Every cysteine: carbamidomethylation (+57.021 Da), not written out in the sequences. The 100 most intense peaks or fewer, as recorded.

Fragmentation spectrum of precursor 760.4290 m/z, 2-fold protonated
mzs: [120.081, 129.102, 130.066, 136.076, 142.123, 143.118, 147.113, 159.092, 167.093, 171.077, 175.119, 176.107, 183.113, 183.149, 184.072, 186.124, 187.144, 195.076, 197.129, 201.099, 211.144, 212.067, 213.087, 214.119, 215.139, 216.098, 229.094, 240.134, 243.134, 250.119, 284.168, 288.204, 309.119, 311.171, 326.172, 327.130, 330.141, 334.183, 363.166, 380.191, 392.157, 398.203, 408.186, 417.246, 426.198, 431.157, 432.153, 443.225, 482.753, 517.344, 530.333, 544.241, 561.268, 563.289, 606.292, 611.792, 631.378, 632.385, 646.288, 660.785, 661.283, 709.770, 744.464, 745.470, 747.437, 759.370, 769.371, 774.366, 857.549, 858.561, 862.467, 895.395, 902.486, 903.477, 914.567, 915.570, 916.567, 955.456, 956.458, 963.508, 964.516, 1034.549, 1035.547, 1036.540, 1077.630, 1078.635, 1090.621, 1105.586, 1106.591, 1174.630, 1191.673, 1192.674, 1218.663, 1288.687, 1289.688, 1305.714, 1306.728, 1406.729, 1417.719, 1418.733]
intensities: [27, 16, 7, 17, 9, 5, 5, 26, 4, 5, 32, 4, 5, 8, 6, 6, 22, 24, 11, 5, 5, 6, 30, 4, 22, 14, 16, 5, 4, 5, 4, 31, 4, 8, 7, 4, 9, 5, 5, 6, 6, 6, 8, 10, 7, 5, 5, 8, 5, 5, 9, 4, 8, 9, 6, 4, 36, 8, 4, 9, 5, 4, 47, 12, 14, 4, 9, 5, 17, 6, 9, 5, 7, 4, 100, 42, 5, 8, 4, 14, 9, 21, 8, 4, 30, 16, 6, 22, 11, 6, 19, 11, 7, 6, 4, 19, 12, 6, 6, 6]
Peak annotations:
* 914.567 = y8
* 744.464 = y6
* 915.570 = y8+i
* 631.378 = y5
* 175.119 = y1
* 288.204 = y2
* 1077.630 = y9
* 215.139 = b2
* 187.144 = a2
* 1191.673 = y10
* 1305.714 = y11
* 136.076 = imm. Y
* 857.549 = y7
* 1078.635 = y9+i
* 229.094 = internal-NN
* 216.098 = internal-TN
* 745.470 = y6+i
* 1306.728 = y11+i
* 197.129 = b2-H2O
* 1192.674 = y10+i
* 417.246 = y3
* 330.141 = internal-TNN
* 530.333 = y4
* 311.171 = b3-H2O
* 632.385 = y5+i
* 443.225 = b4
* 426.198 = b4-NH3
* 392.157 = internal-NNY
* 606.292 = b5
* 1288.687 = y11-NH3
* 201.099 = internal-NN-CO
* 916.567 = y8+2i
* 243.134 = internal-LE
* 646.288 = b6-NH3
* 1289.688 = y11-NH3+i
Peptide matches: {"ITNNYGLLTLEIR": "confident"}
Elemental formula: C68H114N18O21
Calculated mass: 1518.8406 Da
Error: +1.9 ppm

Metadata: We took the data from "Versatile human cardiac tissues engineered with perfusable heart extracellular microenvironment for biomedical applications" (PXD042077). The analysed material came from Sus scrofa domesticus. Experimental condition: material: decellularized heart extracellular matrix hydrogel. The proteins were cleaved with trypsin. The mass spectrometer used was Q Exactive HF, with HCD as the fragmentation method.